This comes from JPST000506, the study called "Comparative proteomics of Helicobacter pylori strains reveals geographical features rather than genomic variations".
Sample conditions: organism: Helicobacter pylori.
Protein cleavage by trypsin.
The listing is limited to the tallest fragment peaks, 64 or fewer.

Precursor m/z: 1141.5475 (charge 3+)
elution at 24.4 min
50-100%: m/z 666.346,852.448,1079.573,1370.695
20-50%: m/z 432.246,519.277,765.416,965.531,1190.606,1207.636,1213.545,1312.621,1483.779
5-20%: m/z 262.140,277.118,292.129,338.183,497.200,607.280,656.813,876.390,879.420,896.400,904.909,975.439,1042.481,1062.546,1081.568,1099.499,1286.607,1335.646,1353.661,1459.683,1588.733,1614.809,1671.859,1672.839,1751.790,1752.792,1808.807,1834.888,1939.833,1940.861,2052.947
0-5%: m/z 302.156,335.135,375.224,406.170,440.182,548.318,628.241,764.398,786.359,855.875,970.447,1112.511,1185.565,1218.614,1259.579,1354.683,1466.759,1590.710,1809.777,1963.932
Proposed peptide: VTHPISEDYGNVFEYGMIYQNLSVFSGLDK
Confidence: near certain
PTMs: none
Elemental formula: C156H228N36O49S
Precursor error: +0.9 ppm
Bond coverage: 24 of 29
Fragment matches:
y2	262.140
y3	375.224
y4	432.246
y5	519.277
y6	666.346
y7	765.416
y8	852.448
y9	965.531
y10	1079.573
y11	1207.636
y12	1370.695
y13	1483.779
y14	1614.809
y15	1671.859
y16	1834.888
y17	1963.932
b3	338.183
b5	548.318
b7	764.398
b8	879.420
b9	1042.481
b10	1099.499
b11	1213.545
b11^2	607.280
b12	1312.621
b12^2	656.813
b13	1459.683
b14	1588.733
b15	1751.790
b15^2	876.390
b16	1808.807
b16^2	904.909
b17	1939.833
b17^2	970.447
b18	2052.947
y10-17	1062.546
y11-17	1190.606
y12-17	1353.661
y13-17	1466.759
b14-17^2	786.359
b16-17^2	896.400
int FE	277.118
int YQ	292.129
int GMI	302.156
int YGN	335.135
int YQN	406.170
int FEY	440.182
int FEYG	497.200
b15 13C	1752.792